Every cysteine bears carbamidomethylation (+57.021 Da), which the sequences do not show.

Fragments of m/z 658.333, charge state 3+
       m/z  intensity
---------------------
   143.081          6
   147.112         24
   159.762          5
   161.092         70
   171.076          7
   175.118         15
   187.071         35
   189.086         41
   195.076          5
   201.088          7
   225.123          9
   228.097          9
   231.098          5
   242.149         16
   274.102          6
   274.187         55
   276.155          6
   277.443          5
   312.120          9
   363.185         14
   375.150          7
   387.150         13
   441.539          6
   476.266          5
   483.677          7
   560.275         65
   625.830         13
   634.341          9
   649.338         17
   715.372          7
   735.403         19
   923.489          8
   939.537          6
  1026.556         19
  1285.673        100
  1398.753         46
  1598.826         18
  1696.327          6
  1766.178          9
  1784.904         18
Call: TSGEEAIGTTSHQVVLSEK
Confidence in the match: high
Modified residues: none | Chemical formula: C82H137N23O33 | Calculated monoisotopic mass: 1971.9749 Da | Cleavages seen: 11 of 18 | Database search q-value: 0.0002 | Taxon: Caenorhabditis elegans | Measured neutral mass: 1971.977 Da | Order taken from the database: T1-S2, G3-E4, G8-T10, H12-V15
Annotated peaks: y1 at 147.112; a2 at 161.092; b2-18 at 171.076; int GE at 187.071; b2 at 189.086; int EA at 201.088; b3-18 at 228.097; int AIG at 242.149; int SGE at 274.102; y2 at 276.155; y3 at 363.185; b4 at 375.150; int GEEA at 387.150; y4 at 476.266; y12-18(2+) at 634.341; y14(2+) at 735.403; y8 at 939.537; y9 at 1026.556; y12 at 1285.673; y13 at 1398.753; y15 at 1598.826; y17 at 1784.904

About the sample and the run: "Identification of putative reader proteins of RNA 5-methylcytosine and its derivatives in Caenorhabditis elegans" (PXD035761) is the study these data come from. The biological material was derived from Caenorhabditis elegans. Sample conditions: material: whole worm lysate, RNA bait pulldown; time: gravid adult; medium: NGM plates with E. coli HB101. Digested with trypsin. The spectra were recorded on Q Exactive. The software merged each recognised isotope cluster into one peak at charge 1.